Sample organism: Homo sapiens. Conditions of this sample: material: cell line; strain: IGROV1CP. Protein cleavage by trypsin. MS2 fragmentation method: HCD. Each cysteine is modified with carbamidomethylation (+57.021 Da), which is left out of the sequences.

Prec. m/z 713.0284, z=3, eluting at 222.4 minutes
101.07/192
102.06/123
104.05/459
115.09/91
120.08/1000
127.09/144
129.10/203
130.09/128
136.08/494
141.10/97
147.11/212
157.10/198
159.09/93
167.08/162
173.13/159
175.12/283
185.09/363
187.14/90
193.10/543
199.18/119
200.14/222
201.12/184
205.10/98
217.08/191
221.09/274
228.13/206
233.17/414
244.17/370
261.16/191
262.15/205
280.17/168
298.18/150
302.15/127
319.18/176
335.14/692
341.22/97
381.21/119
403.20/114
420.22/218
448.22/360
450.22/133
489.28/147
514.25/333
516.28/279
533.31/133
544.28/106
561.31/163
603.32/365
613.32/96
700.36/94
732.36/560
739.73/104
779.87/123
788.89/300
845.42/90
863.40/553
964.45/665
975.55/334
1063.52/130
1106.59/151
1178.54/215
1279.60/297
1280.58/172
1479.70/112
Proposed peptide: GYNLLPSITDVTMENNLSR, probability 99%
Mods: none | Formula: C91H149N25O32S | Mass error: +5.3 ppm | Backbone bonds with an ion: 15 of 18 | Source protein: Huntingtin (HTT, P42858) | Order not shown by the fragments: G1-Y2, S7-I8, N16-L17
Identified fragments: imm. E 102.06, imm. M 104.05, imm. Y 136.08, int. PS-CO 157.10, int. PS-H2O 167.08, int. SI-CO 173.13, y1 175.12, int. PS 185.09, a2 193.10, int. NL-CO 200.14, int. SI 201.12, int. TD 217.08, b2 221.09, int. NL 228.13, y2 262.15, int. LPS-H2O 280.17, int. LPS 298.18, b3 335.14, int. NLL 341.22, a4 420.22, b4 448.22, y4 489.28, int. PSITD 514.25, a5 533.31, b5-NH3 544.28, b5 561.31, y5 603.32, int. PSITDV 613.32, y6 732.36, y14-H2O^2 779.87, y14^2 788.89, y15^2 845.42, y7 863.40, y8 964.45, y9 1063.52, y10 1178.54, y11 1279.60, y13 1479.70